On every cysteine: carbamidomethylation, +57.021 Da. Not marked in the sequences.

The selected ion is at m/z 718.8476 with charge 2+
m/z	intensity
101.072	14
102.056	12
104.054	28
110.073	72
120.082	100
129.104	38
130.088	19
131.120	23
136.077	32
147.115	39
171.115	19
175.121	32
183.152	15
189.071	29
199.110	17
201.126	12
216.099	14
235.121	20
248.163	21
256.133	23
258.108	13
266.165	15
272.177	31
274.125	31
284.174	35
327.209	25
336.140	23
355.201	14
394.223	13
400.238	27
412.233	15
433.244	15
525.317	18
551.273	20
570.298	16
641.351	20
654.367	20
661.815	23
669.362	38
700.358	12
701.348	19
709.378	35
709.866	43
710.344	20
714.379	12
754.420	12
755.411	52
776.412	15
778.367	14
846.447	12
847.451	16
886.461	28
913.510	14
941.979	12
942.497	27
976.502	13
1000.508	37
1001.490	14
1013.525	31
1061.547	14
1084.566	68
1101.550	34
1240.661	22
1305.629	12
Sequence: MGFTNMTEIQHK (prob. 0.99)
Modifications: none
Calculated monoisotopic mass: 1435.6588 Da
Explained intensity: 43%
Bond coverage: 11 of 11
Protein's organism: Homo sapiens
Observed mass: 1435.681 Da
Specificity: one end was not made by the enzyme
Interpreted peaks: 101.07: immonium Q | 102.06: immonium E | 104.05: immonium M | 110.07: immonium H | 120.08: immonium F | 129.10: y1-18 | 130.09: y1-17 | 147.12: y1 | 189.07: b2 | 266.17: y2-18 | 284.17: y2 | 336.14: b3 | 394.22: y3-18 | 412.23: y3 | 525.32: y4 | 551.27: y9^2 | 654.37: y5 | 755.41: y6 | 886.46: y7 | 1000.51: y8 | 1101.55: y9 | 1305.63: y11

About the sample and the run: The sample derives from Homo sapiens. Recorded for this sample: strain: HK-2; material: cells. Digestion: trypsin. Run on Q Exactive, fragmented with HCD.